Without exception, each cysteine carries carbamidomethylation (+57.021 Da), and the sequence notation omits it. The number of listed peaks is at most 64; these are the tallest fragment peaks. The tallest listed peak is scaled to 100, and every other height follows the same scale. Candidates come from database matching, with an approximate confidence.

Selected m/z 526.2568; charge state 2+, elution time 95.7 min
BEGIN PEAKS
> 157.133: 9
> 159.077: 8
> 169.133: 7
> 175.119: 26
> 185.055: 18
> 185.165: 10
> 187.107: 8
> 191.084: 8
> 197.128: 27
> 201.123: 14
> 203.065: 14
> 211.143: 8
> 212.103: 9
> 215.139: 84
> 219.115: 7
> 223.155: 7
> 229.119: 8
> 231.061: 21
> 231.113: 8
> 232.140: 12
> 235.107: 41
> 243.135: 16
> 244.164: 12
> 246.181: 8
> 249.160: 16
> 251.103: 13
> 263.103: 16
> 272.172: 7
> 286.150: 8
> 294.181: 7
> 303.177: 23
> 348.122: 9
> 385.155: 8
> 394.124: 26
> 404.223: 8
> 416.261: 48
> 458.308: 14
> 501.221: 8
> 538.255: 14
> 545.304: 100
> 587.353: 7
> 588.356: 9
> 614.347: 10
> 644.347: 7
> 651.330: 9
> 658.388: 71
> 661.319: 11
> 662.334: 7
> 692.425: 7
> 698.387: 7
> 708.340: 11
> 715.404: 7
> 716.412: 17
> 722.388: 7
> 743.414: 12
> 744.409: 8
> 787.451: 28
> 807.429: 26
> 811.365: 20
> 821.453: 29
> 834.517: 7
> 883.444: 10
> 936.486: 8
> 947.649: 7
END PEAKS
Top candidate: DDYLEIAGR
Confidence in the match: almost certain
Molecular formula: C45H70N12O17
Theoretical neutral mass: 1050.4982 Da
Precursor error: +0.8 ppm
Explained intensity: 36%
Bond coverage: 8 of 8
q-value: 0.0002
Species: Aquifex aeolicus
Termini: one end was not made by the enzyme
Order taken from the database: none
Identified fragments: 175.119 y1; 203.065 a2; 231.061 b2; 232.140 y2; 286.150 y3-NH3; 303.177 y3; 394.124 b3; 416.261 y4; 545.304 y5; 658.388 y6; 821.453 y7; 936.486 y8

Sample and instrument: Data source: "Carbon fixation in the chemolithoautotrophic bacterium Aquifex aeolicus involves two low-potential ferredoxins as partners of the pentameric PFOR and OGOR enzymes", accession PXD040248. Organism(s): Aquifex aeolicus. The sample: strain: VF5; material: cells; medium: SME mineral medium with thiosulfate under H2/CO2; time: late exponential phase; extract: total protein extract (5% SDS), S-Trap digestion. The proteins had been digested by trypsin. Precursors were fragmented using HCD; instrument: Q Exactive.